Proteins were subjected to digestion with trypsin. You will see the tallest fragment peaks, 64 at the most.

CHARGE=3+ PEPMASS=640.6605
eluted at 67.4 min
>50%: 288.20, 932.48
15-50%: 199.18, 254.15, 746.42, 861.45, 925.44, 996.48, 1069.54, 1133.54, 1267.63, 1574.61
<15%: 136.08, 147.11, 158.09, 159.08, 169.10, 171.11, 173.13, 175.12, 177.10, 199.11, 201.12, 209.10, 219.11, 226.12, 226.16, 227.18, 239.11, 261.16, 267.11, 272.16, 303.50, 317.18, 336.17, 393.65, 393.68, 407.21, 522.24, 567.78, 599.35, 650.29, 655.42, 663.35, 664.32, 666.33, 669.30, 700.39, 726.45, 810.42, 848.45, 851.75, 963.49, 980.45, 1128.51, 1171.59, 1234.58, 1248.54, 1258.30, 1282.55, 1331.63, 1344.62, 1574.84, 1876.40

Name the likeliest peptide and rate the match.
ASILGFPTHADFM[Oxidation]LDLR
Est. probability: 0.99
Alternatives: none close

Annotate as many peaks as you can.
288.20 y(2) | 932.48 y(8)-CH4SO | 254.15 b(3)-H2O | 996.48 y(8) | 1069.54 y(9)-CH4SO | 1133.54 y(9) | 1267.63 y(11)-CH4SO | 925.44 y(7) | 861.45 y(7)-CH4SO | 746.42 y(6)-CH4SO | 199.18 int(IL-CO) | 175.12 y(1) | 173.13 int(SI-CO) | 272.16 b(3) | 666.33 y(11)^2 | 171.11 int(LG) | 201.12 int(SI) | 199.11 int(PT) | 810.42 y(6) | 1234.58 y(10) | 336.17 int(PTH) | 239.11 int(TH) | 227.18 int(IL) | 209.10 int(HA) | 599.35 y(5)-CH4SO | 669.30 int(PTHADF) | 158.09 y(1)-NH3 | 1331.63 y(11) | 159.08 b(2) | 407.21 int(PTHA) | 663.35 y(5)

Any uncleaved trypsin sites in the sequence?
None.

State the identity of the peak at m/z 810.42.
That peak, m/z 810.42, is y(6): the last 6 residues (FMLDLR), charge 1+.

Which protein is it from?
Thimet oligopeptidase (M03 family) (G4LW91), residues 248 to 264.